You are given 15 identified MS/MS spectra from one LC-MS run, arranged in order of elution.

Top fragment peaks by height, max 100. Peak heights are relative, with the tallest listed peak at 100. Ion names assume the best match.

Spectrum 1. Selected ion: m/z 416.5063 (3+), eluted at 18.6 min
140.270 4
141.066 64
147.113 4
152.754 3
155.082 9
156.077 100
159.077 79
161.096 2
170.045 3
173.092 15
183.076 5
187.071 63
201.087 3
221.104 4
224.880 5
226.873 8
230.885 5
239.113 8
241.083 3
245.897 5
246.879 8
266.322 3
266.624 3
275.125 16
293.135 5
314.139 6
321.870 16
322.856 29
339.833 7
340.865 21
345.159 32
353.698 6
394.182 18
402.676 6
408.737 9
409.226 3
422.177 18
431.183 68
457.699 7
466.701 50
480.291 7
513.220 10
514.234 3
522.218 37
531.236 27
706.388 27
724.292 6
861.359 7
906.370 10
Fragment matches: {"y1": 156.077, "y2": 293.135, "y3": 394.182, "y4": 531.236, "y6 2+": 345.159, "y7 2+": 402.676, "y8": 861.359, "y8 2+": 431.183, "y9 2+": 466.701, "b2": 187.071, "y2-H2O": 275.125, "y8-H2O 2+": 422.177, "y9-H2O 2+": 457.699, "y10-H2O 2+": 522.218, "a2": 159.077, "EA-CO internal": 173.092, "EA-H2O internal": 183.076, "EA internal": 201.087, "TH-H2O internal": 221.104, "TH internal": 239.113}
Interpretation: GEEAGDGTHTHH
Confidence: confident
Modifications: none
Mass error: +0.6 ppm
Explained intensity: 67%
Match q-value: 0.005
Source protein: (thale cress) hypothetical protein (AXX17_At2g45470, A0A178VQ28)
Residues the ladder does not order: G1-E2, G7-T8

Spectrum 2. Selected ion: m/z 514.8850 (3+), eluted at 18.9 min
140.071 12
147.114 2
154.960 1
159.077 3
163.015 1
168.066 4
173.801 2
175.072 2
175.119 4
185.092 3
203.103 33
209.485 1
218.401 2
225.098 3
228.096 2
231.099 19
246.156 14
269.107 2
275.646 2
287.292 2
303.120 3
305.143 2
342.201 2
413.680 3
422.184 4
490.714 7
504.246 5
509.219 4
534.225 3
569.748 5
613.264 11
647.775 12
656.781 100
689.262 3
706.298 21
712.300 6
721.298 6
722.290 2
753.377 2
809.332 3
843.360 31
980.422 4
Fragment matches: {"y1": 175.119, "y2": 246.156, "y4": 504.246, "y6": 706.298, "y7": 843.360, "y7 2+": 422.184, "y8": 980.422, "y8 2+": 490.714, "y9 2+": 534.225, "y10 2+": 569.748, "y11 2+": 613.264, "y12 2+": 656.781, "y13 2+": 721.298, "b2": 231.099, "y12-H2O 2+": 647.775, "y13-H2O 2+": 712.300, "a2": 203.103, "SA internal": 159.077, "SS internal": 175.072, "SH internal": 225.098}
Interpretation: TESSASHHSDEEAR
Confidence: confident
Modifications: none
Mass error: -0.7 ppm
Explained intensity: 83%
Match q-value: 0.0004
Residues the ladder does not order: S9-D10

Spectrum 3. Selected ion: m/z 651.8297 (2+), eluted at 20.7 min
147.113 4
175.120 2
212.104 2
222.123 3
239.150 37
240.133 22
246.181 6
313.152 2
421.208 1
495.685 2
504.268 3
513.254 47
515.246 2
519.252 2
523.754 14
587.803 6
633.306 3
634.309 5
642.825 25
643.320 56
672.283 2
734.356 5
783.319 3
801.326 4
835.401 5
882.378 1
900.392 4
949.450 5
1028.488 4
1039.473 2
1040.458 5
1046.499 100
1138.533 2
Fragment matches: {"y1": 147.113, "y2": 246.181, "y4": 504.268, "y5": 633.306, "y6": 734.356, "y7": 835.401, "y8": 949.450, "y9": 1046.499, "y9 2+": 523.754, "y10 2+": 587.803, "y9-H2O": 1028.488, "y9-NH3 2+": 515.246, "b2-H2O": 239.150, "b2-NH3": 240.133, "b9-H2O": 1039.473, "b9-NH3": 1040.458, "b10-H2O": 1138.533, "p-H2O 2+": 642.825, "p-NH3 2+": 643.320, "PN internal": 212.104, "PNT internal": 313.152, "PNTTEE internal": 672.283}
Interpretation: QKPNTTEEEVK
Confidence: confident
Modifications: none
Mass error: -1.1 ppm
Explained intensity: 81%
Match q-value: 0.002
Residues the ladder does not order: none

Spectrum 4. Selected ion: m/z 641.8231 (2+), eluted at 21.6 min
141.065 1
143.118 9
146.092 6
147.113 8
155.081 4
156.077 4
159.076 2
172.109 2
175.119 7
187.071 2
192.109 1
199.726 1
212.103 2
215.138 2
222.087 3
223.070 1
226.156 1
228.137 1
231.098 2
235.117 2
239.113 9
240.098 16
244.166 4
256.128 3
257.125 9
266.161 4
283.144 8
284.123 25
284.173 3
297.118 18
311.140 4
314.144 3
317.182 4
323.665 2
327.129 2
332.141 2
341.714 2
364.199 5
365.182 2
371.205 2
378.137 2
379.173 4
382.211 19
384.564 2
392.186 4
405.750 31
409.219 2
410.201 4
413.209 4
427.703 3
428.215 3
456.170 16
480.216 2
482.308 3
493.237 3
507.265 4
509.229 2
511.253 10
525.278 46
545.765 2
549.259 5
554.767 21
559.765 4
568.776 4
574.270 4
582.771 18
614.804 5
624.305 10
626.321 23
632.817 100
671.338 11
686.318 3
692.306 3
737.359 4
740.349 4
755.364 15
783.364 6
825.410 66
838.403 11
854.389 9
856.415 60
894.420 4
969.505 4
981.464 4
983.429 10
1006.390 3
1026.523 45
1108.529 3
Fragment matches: {"y1": 147.113, "y2": 284.173, "y3": 371.205, "y5": 525.278, "y6": 626.321, "y7": 755.364, "y8": 856.415, "y9": 969.505, "y10": 1026.523, "b2": 257.125, "b3": 314.144, "b11 2+": 568.776, "y2-H2O": 266.161, "y5-H2O": 507.265, "y7-H2O": 737.359, "b2-H2O": 239.113, "b2-NH3": 240.098, "b3-NH3": 297.118, "b4-H2O": 409.219, "b4-NH3": 410.201, "b5-NH3": 511.253, "b7-H2O": 740.349, "b8-NH3": 838.403, "b9-H2O": 894.420, "b10-H2O": 981.464, "b11-H2O 2+": 559.765, "p-H2O 2+": 632.817, "PG internal": 155.081, "IT internal": 215.138, "TE internal": 231.098, "TPG internal": 256.128, "PGSH internal": 379.173}
Interpretation: QQGITETPGSHK
Confidence: confident
Modifications: none
Mass error: +0.2 ppm
Explained intensity: 53%
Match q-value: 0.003
Residues the ladder does not order: P8-G9

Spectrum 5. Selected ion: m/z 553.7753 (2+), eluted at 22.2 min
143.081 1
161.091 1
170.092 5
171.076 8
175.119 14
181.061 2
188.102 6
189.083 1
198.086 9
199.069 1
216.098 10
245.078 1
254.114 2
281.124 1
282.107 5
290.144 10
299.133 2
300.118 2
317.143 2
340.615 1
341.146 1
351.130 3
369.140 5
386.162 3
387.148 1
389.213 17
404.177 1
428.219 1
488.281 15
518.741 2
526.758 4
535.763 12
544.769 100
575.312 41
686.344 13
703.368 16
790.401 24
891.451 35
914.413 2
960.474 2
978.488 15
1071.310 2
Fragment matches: {"y1": 175.119, "y2": 290.144, "y3": 389.213, "y4": 488.281, "y5": 575.312, "y6": 703.368, "y7": 790.401, "y8": 891.451, "y9": 978.488, "b2": 216.098, "b3": 317.143, "b4": 404.177, "y6-NH3": 686.344, "y9-H2O": 960.474, "b2-H2O": 198.086, "b2-NH3": 199.069, "b3-H2O": 299.133, "b3-NH3": 300.118, "b4-H2O": 386.162, "b4-NH3": 387.148, "b9-H2O": 914.413, "a2": 188.102, "p-H2O 2+": 544.769}
Interpretation: QSTSQSVVDR
Confidence: confident
Modifications: none
Mass error: -0.3 ppm
Explained intensity: 85%
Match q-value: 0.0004
Residues the ladder does not order: none

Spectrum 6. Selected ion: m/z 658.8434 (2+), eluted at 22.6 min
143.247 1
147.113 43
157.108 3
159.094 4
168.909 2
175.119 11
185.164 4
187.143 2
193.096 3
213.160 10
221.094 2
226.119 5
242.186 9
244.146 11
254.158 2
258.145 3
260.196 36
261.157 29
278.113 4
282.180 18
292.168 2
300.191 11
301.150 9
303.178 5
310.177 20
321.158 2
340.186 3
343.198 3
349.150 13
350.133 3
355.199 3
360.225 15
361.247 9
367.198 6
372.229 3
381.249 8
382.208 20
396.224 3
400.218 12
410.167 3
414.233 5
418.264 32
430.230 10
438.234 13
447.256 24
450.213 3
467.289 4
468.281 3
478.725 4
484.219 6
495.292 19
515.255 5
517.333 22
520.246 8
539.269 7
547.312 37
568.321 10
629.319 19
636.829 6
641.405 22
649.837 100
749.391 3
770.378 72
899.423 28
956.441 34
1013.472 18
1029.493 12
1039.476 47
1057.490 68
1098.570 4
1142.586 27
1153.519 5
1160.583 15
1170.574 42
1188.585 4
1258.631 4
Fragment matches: {"y1": 147.113, "y2": 260.196, "y3": 361.247, "y4": 418.264, "y5": 547.312, "y11": 1160.583, "b2": 254.158, "b5": 568.321, "b7": 770.378, "b8": 899.423, "b8 2+": 450.213, "b9": 956.441, "b9 2+": 478.725, "b10": 1057.490, "b11": 1170.574, "y2-H2O": 242.186, "b10-H2O": 1039.476, "b10-H2O 2+": 520.246, "a10": 1029.493, "a11": 1142.586, "p-H2O 2+": 649.837, "NVS internal": 301.150}
Interpretation: RPTNVSDEGTLK
Confidence: confident
Modifications: none
Mass error: -0.7 ppm
Explained intensity: 59%
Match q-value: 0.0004
Residues the ladder does not order: T3-V5, S6-D7

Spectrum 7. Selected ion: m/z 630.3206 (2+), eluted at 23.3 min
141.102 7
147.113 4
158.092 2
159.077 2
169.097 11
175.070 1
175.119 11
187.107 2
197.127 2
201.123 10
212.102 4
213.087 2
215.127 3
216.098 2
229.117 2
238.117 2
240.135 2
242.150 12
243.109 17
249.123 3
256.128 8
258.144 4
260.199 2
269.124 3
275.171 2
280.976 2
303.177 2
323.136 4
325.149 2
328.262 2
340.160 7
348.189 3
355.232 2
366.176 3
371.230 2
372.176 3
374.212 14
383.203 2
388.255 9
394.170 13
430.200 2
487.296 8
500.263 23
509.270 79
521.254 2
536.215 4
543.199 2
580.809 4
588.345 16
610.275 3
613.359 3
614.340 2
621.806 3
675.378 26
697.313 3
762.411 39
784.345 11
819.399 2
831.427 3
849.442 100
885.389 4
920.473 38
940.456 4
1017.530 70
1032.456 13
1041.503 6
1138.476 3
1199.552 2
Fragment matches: {"y1": 175.119, "y2": 303.177, "y3": 374.212, "y4": 487.296, "y5": 588.345, "y6": 675.378, "y7": 762.411, "y8": 849.442, "y9": 920.473, "y10": 1017.530, "y10 2+": 509.270, "b3": 243.109, "b4": 340.160, "y1-NH3": 158.092, "y8-H2O": 831.427, "y10-H2O 2+": 500.263, "b4-NH3": 323.136, "b5-NH3": 394.170, "p-NH3 2+": 621.806, "PA-CO internal": 141.102, "AS internal": 159.077, "PA internal": 169.097, "SS internal": 175.070, "NP internal": 212.102, "PAS-H2O internal": 238.117, "PAS internal": 256.128, "GNP internal": 269.124}
Interpretation: AGNPASSSTLAQR
Confidence: confident
Modifications: none
Mass error: +0.1 ppm
Explained intensity: 77%
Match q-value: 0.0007
Residues the ladder does not order: A1-N3

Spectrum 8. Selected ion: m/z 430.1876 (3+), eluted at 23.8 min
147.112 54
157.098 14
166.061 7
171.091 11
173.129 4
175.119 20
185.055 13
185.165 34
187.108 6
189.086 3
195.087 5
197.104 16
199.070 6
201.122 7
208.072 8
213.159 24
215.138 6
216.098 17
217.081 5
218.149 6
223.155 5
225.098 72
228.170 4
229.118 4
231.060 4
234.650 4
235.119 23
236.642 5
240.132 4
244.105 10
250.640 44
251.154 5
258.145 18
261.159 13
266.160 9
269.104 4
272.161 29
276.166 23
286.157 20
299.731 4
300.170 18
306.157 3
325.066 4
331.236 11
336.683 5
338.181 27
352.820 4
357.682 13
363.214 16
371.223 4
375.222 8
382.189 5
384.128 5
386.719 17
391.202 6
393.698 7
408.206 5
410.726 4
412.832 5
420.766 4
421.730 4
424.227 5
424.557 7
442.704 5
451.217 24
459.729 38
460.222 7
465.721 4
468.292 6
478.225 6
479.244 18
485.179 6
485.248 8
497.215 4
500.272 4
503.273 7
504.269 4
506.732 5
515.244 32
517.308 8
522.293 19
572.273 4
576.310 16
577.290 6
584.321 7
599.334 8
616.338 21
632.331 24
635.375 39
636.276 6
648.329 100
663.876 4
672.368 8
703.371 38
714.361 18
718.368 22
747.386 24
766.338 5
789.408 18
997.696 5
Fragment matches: {"y1": 147.112, "y2": 218.149, "y3": 331.236, "y4": 468.292, "y4 2+": 234.650, "y5": 599.334, "y5 2+": 300.170, "y6": 714.361, "y6 2+": 357.682, "y7 2+": 408.206, "y8 2+": 465.721, "y2-NH3": 201.122, "a2": 216.098}
Interpretation: NEDDTDMHLAK
Confidence: probable
Modifications: none
Mass error: +0.7 ppm
Explained intensity: 13%
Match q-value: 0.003
Residues the ladder does not order: N1-D3

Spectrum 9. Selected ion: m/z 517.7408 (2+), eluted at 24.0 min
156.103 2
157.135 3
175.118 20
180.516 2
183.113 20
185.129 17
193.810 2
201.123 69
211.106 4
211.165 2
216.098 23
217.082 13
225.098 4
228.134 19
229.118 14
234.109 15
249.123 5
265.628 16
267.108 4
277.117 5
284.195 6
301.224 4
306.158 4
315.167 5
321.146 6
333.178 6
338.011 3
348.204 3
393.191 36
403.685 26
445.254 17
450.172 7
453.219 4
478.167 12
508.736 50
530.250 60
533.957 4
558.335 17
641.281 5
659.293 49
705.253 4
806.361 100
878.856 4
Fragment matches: {"y1": 175.118, "y2": 306.158, "y3": 393.191, "y4": 530.250, "y4 2+": 265.628, "y5": 659.293, "y6": 806.361, "y6 2+": 403.685, "y7 2+": 453.219, "b2": 229.118, "y5-H2O": 641.281, "y5-H2O 2+": 321.146, "b2-H2O": 211.106, "a2": 201.123, "p-H2O 2+": 508.736, "HS internal": 225.098, "FE-CO internal": 249.123, "EH internal": 267.108, "FE internal": 277.117}
Interpretation: EVFEHSMR
Confidence: confident
Modifications: none
Mass error: +1.9 ppm
Explained intensity: 70%
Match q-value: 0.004
Residues the ladder does not order: none

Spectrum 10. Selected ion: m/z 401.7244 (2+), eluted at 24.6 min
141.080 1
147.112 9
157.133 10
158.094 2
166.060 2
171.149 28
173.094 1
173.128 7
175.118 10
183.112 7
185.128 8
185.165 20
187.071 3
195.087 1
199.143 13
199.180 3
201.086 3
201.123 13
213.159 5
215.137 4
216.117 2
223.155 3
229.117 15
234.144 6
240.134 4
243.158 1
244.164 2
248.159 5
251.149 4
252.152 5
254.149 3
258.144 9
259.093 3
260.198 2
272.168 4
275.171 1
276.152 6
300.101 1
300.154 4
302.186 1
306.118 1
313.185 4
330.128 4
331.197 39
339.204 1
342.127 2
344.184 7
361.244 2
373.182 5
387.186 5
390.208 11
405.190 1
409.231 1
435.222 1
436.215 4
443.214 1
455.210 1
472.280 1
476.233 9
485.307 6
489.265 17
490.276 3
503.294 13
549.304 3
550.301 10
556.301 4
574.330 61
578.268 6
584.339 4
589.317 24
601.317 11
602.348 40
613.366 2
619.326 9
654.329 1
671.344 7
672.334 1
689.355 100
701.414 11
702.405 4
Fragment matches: {"y1": 175.118, "y3": 390.208, "y4": 503.294, "y4 2+": 252.152, "y5": 574.330, "y6": 689.355, "b2": 229.117, "b3": 300.154, "y1-NH3": 158.094, "y3-NH3": 373.182, "y6-H2O": 671.344, "y6-NH3": 672.334, "a2": 201.123}
Interpretation: IDALNTR
Confidence: probable
Modifications: none
Mass error: -0.3 ppm
Explained intensity: 37%
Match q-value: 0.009
Residues the ladder does not order: N5-T6

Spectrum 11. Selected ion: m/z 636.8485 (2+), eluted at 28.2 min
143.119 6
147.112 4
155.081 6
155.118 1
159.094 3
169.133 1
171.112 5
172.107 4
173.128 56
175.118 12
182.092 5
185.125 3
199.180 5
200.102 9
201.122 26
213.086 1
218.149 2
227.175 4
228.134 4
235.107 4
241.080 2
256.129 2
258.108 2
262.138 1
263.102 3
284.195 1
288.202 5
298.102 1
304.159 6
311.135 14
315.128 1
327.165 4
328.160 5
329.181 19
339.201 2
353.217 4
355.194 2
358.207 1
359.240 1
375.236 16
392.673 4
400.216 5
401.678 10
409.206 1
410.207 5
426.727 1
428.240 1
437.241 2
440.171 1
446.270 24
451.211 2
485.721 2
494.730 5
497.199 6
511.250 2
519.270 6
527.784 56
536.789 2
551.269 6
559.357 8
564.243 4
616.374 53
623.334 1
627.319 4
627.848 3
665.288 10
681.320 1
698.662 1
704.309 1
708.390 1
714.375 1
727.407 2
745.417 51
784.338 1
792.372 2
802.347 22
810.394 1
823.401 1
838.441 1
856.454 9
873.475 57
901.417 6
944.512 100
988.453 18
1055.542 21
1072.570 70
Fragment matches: {"y1": 175.118, "y2": 288.202, "y3": 375.236, "y4": 446.270, "y5": 559.357, "y6": 616.374, "y7": 745.417, "y8": 873.475, "y8 2+": 437.241, "y9": 944.512, "y10": 1072.570, "y10 2+": 536.789, "b2": 201.122, "b3": 329.181, "b4": 400.216, "y3-NH3": 358.207, "y7-H2O": 727.407, "y8-NH3": 856.454, "y8-H2O 2+": 428.240, "y10-NH3": 1055.542, "y10-H2O 2+": 527.784, "b5-NH3": 511.250, "b8-NH3": 810.394, "a2": 173.128, "GL-CO internal": 143.119, "GL internal": 171.112, "QA-CO internal": 172.107, "QA internal": 200.102, "VQ internal": 228.134, "QE internal": 258.108, "QEG internal": 315.128, "QAQ internal": 328.160}
Interpretation: TVQAQEGLASLR
Confidence: confident
Modifications: none
Mass error: -0.7 ppm
Explained intensity: 75%
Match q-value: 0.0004
Residues the ladder does not order: T1-V2

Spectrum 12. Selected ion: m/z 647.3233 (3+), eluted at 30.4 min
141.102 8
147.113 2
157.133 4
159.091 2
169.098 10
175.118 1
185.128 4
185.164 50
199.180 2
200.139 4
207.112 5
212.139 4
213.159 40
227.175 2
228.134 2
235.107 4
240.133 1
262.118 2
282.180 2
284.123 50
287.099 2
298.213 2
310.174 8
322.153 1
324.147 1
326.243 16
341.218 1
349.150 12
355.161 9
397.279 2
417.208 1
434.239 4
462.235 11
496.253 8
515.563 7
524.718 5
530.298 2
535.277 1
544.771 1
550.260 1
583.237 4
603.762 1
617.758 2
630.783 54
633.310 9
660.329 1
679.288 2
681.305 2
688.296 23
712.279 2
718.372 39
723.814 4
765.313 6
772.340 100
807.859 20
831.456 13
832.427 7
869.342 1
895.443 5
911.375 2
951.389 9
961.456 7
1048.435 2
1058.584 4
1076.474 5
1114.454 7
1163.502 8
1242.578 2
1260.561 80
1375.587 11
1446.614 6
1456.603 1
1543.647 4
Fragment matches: {"y1": 147.113, "y2": 310.174, "y3": 496.253, "y4": 633.310, "y7": 961.456, "y8": 1076.474, "y9": 1163.502, "y10": 1260.561, "y10 2+": 630.783, "y11": 1375.587, "y11 2+": 688.296, "y12": 1446.614, "y12 2+": 723.814, "y13 2+": 772.340, "y14 2+": 807.859, "b2": 213.159, "b3": 326.243, "b4": 397.279, "y11-H2O 2+": 679.288, "a2": 185.164, "AP-CO internal": 141.102, "LA-CO internal": 157.133, "AP internal": 169.098, "LA internal": 185.128, "IL-CO internal": 199.180, "IL internal": 227.175, "APA internal": 240.133, "LAP internal": 282.180, "PAD internal": 284.123, "ILA internal": 298.213, "HW internal": 324.147, "APAD internal": 355.161, "PADPSD internal": 583.237, "immonium W": 159.091}
Interpretation: VILAPADPSDEAQHWYK
Confidence: confident
Modifications: none
Mass error: +0.3 ppm
Explained intensity: 75%
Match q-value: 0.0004
Residues the ladder does not order: V1-I2, E11-Q13

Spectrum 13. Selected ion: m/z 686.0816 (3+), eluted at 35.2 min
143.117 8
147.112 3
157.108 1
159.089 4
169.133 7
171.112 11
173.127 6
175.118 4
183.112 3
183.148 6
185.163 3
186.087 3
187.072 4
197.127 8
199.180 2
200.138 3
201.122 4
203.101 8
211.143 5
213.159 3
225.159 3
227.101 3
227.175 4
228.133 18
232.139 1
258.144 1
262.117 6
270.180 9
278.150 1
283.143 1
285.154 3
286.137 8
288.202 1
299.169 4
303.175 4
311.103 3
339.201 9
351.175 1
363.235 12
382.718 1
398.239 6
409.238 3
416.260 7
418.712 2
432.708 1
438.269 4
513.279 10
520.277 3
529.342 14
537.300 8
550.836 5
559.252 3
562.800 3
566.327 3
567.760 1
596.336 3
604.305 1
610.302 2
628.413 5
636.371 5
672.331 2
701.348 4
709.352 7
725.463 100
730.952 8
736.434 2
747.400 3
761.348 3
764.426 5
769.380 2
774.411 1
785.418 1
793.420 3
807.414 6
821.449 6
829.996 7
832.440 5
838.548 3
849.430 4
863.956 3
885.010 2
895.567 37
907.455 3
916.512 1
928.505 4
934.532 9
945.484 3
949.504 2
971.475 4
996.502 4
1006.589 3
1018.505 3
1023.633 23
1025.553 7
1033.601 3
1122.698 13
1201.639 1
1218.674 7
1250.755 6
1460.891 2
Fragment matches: {"y1": 175.118, "y2": 232.139, "y3": 303.175, "y4": 416.260, "y5": 529.342, "y6": 628.413, "y7": 725.463, "y7 2+": 363.235, "y8": 838.548, "y9": 895.567, "y10": 1023.633, "y11": 1122.698, "y12": 1250.755, "y14": 1460.891, "y14 2+": 730.952, "y16 2+": 829.996, "b2": 171.112, "b3": 270.180, "b4": 398.239, "b6": 596.336, "b9": 934.532, "b10": 1033.601, "b12": 1218.674, "y1-H2O": 157.108, "y10-NH3": 1006.589, "y17-H2O 2+": 885.010, "b9-H2O": 916.512, "b12-NH3": 1201.639, "a2": 143.117, "PV-CO internal": 169.133, "PI-CO internal": 183.148, "IV-CO internal": 185.163, "QG internal": 186.087, "PV internal": 197.127, "IL-CO internal": 199.180, "VQ-CO internal": 200.138, "PI internal": 211.143, "IV internal": 213.159, "IL internal": 227.175, "VQ internal": 228.133, "VQG internal": 285.154, "QGL internal": 299.169, "PIQ internal": 339.201, "IVQP internal": 438.269, "PTPIQ internal": 537.300, "PIQVQ internal": 566.327, "PTPIQV internal": 636.371}
Interpretation: GIVQPTPIQVQGLPVILAGR
Confidence: confident
Modifications: none
Mass error: +1.2 ppm
Explained intensity: 69%
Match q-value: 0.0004
Source protein: DEAD-box ATP-dependent RNA helicase 35 (RH35, Q9LU46)
Residues the ladder does not order: G1-I2, P5-T6, P7-I8

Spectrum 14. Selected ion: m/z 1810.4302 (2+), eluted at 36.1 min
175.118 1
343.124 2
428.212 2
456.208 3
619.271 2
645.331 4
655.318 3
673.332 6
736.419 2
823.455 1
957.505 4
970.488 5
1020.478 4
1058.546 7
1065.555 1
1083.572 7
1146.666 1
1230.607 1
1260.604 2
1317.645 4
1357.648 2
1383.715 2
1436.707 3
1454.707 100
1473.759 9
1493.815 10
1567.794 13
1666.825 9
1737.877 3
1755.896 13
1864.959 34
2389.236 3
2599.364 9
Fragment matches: {"y1": 175.118, "y8": 957.505, "y9": 1058.546, "y11": 1260.604, "y12": 1357.648, "y13": 1454.707, "y14": 1567.794, "y17": 1864.959, "b7": 673.332, "b10": 1020.478, "b12": 1230.607, "b13": 1317.645, "b17": 1755.896, "y13-H2O": 1436.707, "b7-H2O": 655.318, "b17-H2O": 1737.877}
Interpretation: MQIGSGVPYSPLSPLDIPTVIPPSDTPQSEVLER
Confidence: probable
Modifications: none
Mass error: -0.9 ppm
Explained intensity: 74%
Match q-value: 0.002
Source protein: SUPPRESSOR-OF-WHITE-APRICOT/SURP RNA-binding domain containing protein 1 (SWAP1, O49570)
Residues the ladder does not order: M1-V7, P8-S10, P11-L12, P14-I17, P18-V20, S24-D25, P27-E33

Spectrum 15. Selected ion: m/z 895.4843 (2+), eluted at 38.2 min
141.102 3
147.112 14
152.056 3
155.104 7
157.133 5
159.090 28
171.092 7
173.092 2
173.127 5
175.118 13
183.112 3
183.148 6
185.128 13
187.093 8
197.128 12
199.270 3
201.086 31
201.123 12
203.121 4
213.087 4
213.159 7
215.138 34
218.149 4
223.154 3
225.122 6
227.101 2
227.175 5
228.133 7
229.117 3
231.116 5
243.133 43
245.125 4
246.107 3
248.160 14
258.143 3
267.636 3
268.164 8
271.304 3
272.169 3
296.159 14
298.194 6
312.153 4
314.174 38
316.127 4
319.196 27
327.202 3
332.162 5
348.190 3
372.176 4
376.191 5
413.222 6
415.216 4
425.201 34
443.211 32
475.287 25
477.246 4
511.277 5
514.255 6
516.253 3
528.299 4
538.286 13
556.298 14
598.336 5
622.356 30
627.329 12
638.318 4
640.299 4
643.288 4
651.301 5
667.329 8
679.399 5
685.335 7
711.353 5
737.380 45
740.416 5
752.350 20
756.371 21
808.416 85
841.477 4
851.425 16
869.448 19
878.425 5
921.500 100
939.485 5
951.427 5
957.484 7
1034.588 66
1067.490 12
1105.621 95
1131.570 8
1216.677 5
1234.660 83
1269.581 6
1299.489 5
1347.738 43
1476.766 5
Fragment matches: {"y1": 147.112, "y2": 248.160, "y3": 319.196, "y5": 475.287, "y6": 622.356, "y7": 737.380, "y8": 808.416, "y9": 921.500, "y10": 1034.588, "y11": 1105.621, "y12": 1234.660, "y13": 1347.738, "y14": 1476.766, "b2": 243.133, "b3": 314.174, "b4": 443.211, "b5": 556.298, "b6": 685.335, "b7": 756.371, "b8": 869.448, "b2-H2O": 225.122, "b3-H2O": 296.159, "b4-H2O": 425.201, "b5-H2O": 538.286, "b6-H2O": 667.329, "a2": 215.138, "a4": 415.216, "a5": 528.299, "LA-CO internal": 157.133, "AT internal": 173.092, "LA internal": 185.128, "AE internal": 201.086, "LL internal": 227.175, "GVA internal": 228.133, "ELE internal": 372.176}
Interpretation: ELAELEALLADFGVATK
Confidence: confident
Modifications: none
Mass error: +1.7 ppm
Explained intensity: 73%
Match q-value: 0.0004
Residues the ladder does not order: E1-L2, G13-V14

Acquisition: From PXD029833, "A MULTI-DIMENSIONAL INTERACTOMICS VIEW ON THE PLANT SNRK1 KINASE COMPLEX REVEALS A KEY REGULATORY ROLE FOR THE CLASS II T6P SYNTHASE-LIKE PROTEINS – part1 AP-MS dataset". The biological source of the sample is Arabidopsis thaliana. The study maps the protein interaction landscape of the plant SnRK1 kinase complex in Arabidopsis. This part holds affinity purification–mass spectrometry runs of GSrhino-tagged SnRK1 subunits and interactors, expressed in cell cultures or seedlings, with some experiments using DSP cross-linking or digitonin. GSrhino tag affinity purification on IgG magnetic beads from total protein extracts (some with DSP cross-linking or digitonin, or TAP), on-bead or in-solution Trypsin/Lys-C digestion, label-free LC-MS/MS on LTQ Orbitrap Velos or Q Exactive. The digest was prepared with trypsin.